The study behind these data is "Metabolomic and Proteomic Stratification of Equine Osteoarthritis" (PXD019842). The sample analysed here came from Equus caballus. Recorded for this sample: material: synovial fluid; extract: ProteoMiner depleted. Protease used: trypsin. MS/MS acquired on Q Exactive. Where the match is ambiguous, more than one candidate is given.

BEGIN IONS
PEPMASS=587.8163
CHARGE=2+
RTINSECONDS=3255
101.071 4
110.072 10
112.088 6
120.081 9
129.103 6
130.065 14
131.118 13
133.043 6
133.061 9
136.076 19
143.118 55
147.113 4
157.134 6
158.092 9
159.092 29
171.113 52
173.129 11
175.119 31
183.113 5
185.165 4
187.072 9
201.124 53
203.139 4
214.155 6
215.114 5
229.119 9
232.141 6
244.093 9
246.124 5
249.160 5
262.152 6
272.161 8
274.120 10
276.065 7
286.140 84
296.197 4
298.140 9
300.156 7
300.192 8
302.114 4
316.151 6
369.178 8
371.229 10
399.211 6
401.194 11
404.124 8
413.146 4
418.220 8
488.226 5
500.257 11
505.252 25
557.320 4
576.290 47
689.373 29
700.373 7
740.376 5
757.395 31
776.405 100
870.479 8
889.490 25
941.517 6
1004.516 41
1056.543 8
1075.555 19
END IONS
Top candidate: VADISLASWGR
Probability correct: 99%
Calculated mass: 1173.6142 Da
Bond coverage: 10 of 10
From protein: Adenosylhomocysteinase (F6VIG9)
Residues: 9-19
Neutral mass: 1173.618 Da
Ion assignments:
776.405: y7
286.140: b3
143.118: a2
201.124: int. IS
171.113: b2
576.290: y5
1004.516: y9
175.119: y1
689.373: y6
159.092: imm W
505.252: y4
889.490: y8
1075.555: y10
401.194: y3-NH3
173.129: int. IS-CO
158.092: y1-NH3
229.119: int. DI
298.140: int. DIS-H2O
187.072: int. AD
272.161: int. SLA
418.220: y3
300.156: int. ADI
232.141: y2
316.151: int. DIS
112.088: imm R-NH3
183.113: int. IS-H2O
215.114: y2-NH3
488.226: y4-NH3
Apparently also in the isolation window: IC(+57.02)DQWDALGSLTHSR/3 at m/z 586.95, with y2 262.152, b2 274.120, y3 399.211, y4 500.257, y6 700.373, y7 757.395, y8 870.479, y9 941.517, y10 1056.543